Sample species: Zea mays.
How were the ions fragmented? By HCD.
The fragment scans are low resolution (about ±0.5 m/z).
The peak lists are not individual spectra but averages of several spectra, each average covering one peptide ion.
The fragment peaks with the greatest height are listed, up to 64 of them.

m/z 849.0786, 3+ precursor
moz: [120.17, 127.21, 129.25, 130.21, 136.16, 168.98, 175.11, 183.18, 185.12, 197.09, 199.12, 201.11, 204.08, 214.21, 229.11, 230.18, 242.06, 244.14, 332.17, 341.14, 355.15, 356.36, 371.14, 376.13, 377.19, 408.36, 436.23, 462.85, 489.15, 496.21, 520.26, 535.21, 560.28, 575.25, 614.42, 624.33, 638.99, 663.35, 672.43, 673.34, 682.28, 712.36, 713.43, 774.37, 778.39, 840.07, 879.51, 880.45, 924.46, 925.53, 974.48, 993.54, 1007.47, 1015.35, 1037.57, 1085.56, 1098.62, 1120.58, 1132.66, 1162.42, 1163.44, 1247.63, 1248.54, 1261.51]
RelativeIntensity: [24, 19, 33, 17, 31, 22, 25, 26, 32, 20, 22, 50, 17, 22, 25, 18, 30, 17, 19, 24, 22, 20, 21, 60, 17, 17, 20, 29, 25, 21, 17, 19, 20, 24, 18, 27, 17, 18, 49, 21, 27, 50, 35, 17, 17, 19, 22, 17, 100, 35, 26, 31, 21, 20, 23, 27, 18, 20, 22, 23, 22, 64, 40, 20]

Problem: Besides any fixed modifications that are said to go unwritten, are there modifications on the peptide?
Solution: Yes, oxidation on M3 and oxidation on M7.

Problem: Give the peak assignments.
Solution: y1 = 175.11 | y3 = 371.14 | y5 = 575.25 | y6 = 712.36 | y8 = 924.46 | y8²⁺ = 462.85 | y9 = 1037.57 | y11 = 1247.63 | y11²⁺ = 624.33 | y14²⁺ = 774.37 | y17²⁺ = 993.54 | y19²⁺ = 1085.56 | b2 = 229.11 | b3 = 376.13 | b4 = 489.15 | b5 = 560.28 | a2 = 201.11 | imm(F) = 120.17 | imm(Y) = 136.16 | b3 M+1 = 377.19 | y8 M+1 = 925.53 | y11 M+1 = 1248.54

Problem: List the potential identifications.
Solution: DIM[Oxidation]LAYM[Oxidation]QNGEPLLPDHGFPVR (99%)

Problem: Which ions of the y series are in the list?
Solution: y1, y3, y5, y6, y8, y9, y11, y14, y17 and y19.